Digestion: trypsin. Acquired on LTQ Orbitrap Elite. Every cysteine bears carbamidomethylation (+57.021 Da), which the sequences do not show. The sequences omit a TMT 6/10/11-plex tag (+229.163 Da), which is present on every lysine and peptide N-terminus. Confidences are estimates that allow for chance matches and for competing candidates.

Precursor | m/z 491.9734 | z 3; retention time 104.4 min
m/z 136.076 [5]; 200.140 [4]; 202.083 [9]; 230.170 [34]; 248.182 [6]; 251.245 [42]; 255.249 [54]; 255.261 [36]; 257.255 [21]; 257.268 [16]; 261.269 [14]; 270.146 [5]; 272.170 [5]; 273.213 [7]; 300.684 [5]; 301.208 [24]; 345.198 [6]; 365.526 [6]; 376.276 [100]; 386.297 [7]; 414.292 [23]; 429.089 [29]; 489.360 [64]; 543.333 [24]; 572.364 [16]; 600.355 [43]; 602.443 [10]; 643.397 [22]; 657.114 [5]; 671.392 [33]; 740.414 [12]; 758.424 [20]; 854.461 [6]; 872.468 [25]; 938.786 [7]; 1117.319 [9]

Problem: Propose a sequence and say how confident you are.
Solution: AIEGASNLIK, 99%

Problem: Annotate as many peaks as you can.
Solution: y(1) at 376.276, y(2) at 489.360, b(4) at 600.355, cleaved tag at 230.170, b(5) at 671.392, b(7) at 872.468, b(3) at 543.333, b(1) at 301.208, b(2) at 414.292, a(5) at 643.397, b(6) at 758.424, a(4) at 572.364, b(6)-H2O at 740.414, y(3) at 602.443, internal SN at 202.083, a(1) at 273.213, a(2) at 386.297, b(7)-H2O at 854.461

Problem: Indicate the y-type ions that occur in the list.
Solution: y1, y2 and y3.

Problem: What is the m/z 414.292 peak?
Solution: The signal at m/z 414.292 is annotated b(2): the first 2 residues (AI), charge 1+.